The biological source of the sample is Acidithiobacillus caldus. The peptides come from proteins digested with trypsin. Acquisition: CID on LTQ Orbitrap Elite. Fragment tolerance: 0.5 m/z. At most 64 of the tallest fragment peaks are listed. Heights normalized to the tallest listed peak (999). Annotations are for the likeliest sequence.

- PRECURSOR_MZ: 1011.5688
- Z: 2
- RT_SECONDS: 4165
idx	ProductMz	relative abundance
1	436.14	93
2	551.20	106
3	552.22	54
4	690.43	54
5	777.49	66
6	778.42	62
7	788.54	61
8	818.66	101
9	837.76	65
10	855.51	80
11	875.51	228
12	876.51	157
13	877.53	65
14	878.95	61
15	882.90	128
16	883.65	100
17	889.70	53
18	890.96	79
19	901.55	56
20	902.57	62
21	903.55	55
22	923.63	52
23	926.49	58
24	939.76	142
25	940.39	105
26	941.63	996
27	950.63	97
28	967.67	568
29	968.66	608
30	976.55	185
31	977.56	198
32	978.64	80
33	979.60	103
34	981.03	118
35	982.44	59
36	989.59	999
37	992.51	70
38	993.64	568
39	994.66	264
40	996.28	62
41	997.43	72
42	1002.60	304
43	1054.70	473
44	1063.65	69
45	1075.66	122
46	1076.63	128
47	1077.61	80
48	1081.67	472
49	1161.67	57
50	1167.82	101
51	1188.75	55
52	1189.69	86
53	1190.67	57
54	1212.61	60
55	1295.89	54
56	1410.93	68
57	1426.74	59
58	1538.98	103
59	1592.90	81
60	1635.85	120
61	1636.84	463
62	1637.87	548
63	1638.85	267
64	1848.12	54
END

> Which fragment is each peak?
941.63 = y9 | 1054.70 = y10 +L | 1167.82 = y11 +I | 1295.89 = y12 +Q | 1410.93 = y13 +D | 1538.98 = y15 +GA | 926.49 = y18(2+) +AEL | 855.51 = b9 | 968.66 = b10 +I | 1081.67 = b11 +L | 1592.90 = b16 | 1848.12 = b19 +AAI | 923.63 = y9-18 | 950.63 = b10-18 | 1063.65 = b11-18 | 1161.67 = b12-17 | 1002.60 = parent-18(2+)

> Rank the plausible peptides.
1. AVAELGADQILPEATLAAIR | 0.99